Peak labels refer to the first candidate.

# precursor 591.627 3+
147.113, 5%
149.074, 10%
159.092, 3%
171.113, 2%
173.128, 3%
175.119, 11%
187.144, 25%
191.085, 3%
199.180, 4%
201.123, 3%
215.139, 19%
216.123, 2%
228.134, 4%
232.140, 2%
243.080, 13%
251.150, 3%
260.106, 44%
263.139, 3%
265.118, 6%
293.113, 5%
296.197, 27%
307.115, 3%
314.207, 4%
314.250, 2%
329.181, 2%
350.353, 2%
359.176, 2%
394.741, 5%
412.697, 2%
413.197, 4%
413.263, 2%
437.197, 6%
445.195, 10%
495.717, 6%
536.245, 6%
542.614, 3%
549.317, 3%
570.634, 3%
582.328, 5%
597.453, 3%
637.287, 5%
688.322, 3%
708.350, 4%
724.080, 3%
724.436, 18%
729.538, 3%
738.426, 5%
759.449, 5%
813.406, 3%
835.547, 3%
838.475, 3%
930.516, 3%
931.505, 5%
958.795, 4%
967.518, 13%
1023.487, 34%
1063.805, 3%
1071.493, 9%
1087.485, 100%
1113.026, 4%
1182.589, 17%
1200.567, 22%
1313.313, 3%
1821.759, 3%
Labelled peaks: 175.12 y1 +R, 445.20 y7++, 495.72 y8++ +T, 1087.49 y9 +P, 1200.57 y10 +I, 260.11 b2 +MQ, 359.18 b3 +V, 688.32 y6-CH4SO, 413.20 y7-CH4SO++, 1023.49 y9-CH4SO, 243.08 b2-NH3, 296.20 int VTL-H2O, 314.21 int VTL, 329.18 int QVT
First choice: MQVTLIPTHDSEVM(ox)R
Confidence: 99%
Could also be: none
Modifications: oxidation on M14; Chemical formula: C74H125N21O25S2; Calculated mass: 1771.8597 Da; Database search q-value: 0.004; Protein: Microtubule-associated protein 1B (Map1b, P14873); Organism: Mus musculus

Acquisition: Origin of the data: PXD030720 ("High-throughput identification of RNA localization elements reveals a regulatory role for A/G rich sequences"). The sample analysed here came from Mus musculus. Cleaved with trypsin. The measurements were made on Q Exactive HF. Fragment m/z values are singly charged equivalents where a charge could be assigned, and as recorded otherwise.